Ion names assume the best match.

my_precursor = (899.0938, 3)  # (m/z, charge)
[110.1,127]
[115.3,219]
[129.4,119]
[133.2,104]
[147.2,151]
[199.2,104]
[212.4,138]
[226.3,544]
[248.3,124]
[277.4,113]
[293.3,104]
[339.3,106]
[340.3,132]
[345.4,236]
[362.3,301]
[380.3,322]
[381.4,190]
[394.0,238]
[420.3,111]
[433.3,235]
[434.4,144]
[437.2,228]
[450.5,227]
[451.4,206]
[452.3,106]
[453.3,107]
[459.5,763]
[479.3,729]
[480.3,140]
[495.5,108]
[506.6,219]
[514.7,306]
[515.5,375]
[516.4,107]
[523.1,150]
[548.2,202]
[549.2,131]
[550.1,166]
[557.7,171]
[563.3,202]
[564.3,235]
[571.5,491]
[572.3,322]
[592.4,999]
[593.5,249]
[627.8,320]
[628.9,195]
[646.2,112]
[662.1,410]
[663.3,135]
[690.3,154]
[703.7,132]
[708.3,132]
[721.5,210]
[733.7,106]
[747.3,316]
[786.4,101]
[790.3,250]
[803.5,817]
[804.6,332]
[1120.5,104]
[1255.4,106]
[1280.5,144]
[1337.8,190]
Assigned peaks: 147.2 y1 +K | 248.3 y2 +T | 362.3 y3 +N | 433.3 y4 +A | 548.2 y5 +D | 790.3 y7 +QN | 1120.5 y10 +DNT | 1280.5 y11 +C[+57.0215] | 380.3 b3 +LEH | 479.3 b4 +V | 592.4 b5 +L | 345.4 b6++ +P | 803.5 b7 +N | 514.7 b9++ +PQ | 571.5 b10++ +L | 627.8 b11++ +L | 708.3 b12++ +C[+57.0215] | 786.4 b7-NH3 | 110.1 imm(H) | 480.3 b4 isotope | 593.5 b5 isotope | 804.6 b7 isotope
Possible peptides: {"LEHVLPNPQLLC[+57.0215]C[+57.0215]DNTQNDANTK via the M+1 peak": "90%"}
Modifications: carbamidomethylation on C12 and carbamidomethylation on C13 | Theoretical neutral mass: 2693.2537 Da | Neutral mass: 2694.260 Da (M+1 peak) | Residues whose order the peaks leave open: L1-H3, P8-Q9, D14-T16, Q17-N18

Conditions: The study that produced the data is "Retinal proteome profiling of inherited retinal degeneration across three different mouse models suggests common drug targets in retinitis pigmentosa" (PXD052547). This one is from Mus musculus. Sample details: material: retina; genotype: RhoP23H/WT heterozygous; health: retinitis pigmentosa model (autosomal dominant). Enzyme used for proteolysis: trypsin. These are HCD spectra acquired on Orbitrap Fusion Lumos. Fragment tolerance: 0.5 m/z.